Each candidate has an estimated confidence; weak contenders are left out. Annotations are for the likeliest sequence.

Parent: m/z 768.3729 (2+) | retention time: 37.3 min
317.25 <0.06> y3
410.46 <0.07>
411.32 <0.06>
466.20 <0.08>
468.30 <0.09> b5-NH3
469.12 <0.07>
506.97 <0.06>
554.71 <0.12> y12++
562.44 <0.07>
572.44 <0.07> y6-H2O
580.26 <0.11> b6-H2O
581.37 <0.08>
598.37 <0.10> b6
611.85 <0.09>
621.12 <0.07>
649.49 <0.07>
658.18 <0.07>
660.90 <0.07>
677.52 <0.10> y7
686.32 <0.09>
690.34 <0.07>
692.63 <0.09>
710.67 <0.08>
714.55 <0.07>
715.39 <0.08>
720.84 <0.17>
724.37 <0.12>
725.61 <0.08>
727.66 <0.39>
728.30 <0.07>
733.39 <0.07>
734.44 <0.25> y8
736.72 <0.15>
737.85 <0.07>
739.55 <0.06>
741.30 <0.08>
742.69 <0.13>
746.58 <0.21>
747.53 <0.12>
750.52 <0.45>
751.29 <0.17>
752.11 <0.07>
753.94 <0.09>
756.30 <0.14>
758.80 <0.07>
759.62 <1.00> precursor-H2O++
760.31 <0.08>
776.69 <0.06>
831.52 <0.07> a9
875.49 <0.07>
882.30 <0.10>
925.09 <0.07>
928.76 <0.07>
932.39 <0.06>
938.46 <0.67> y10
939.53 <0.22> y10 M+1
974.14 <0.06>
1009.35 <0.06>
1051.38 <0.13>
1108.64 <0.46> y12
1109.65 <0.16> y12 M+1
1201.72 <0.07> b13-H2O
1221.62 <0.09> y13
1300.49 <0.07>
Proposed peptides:
* QADIGIGM[Oxidation]GSGTDVAK - 90%
Modified residues: oxidation on M8
Calculated monoisotopic mass: 1534.7297 Da
Precursor error: +1.0 ppm
Matched intensity: 43%
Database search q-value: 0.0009
Residues the ladder does not order: Q1-D3, G5-I6, G7-M8, S10-D13, V14-K16

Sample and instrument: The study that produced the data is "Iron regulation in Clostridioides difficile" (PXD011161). The sample comes from Clostridioides difficile 050-P50-2011. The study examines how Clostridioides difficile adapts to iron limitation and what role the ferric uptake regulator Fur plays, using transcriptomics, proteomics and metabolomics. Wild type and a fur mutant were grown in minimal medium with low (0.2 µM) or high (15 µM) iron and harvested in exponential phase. Protease for the digest: trypsin. Instrument and fragmentation method: LTQ Orbitrap Elite, CID. Fragment tolerance: 0.5 m/z.